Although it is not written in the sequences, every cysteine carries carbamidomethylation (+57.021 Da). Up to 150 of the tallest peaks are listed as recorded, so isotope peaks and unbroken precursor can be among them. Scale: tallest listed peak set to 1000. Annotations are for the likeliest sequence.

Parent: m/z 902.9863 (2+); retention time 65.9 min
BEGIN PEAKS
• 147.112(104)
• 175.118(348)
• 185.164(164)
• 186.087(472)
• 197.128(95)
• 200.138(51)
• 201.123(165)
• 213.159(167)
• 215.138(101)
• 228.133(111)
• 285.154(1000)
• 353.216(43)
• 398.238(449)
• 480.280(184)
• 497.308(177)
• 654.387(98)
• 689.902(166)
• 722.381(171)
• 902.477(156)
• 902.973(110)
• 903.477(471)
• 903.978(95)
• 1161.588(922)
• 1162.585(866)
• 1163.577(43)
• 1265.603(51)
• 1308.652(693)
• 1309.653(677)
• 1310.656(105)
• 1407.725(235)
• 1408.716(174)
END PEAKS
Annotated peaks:
  147.112 y1+ +K
  480.280 y4+ +IGY
  722.381 y7+ +AGN
  1161.588 y11+
  1308.652 y12+ +F
  1407.725 y13+ +V
  186.087 b2+ +AN
  285.154 b3+ +V
  398.238 b4+ +L
  497.308 b5+ +V
  902.973 precursor++
  185.164 VL-CO internal
  200.138 NL-CO internal
  213.159 VL internal
  228.133 NL internal
  1162.585 y11+ isotope
  1309.653 y12+ isotope
  1310.656 y12+ 2nd isotope
Proposed sequence: ANVLVFPNLDAGNIGYK
ID confidence: 99%
Runners-up: -
Chemical formula: C83H129N21O24
Calculated monoisotopic mass: 1803.9519 Da
Error: +3.4 ppm
Bond coverage: 8 of 16
Precursor neutral mass: 1803.958 Da

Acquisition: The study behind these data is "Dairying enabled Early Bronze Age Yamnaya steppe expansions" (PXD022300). Proteolysis: trypsin. These spectra were measured on Q Exactive HF.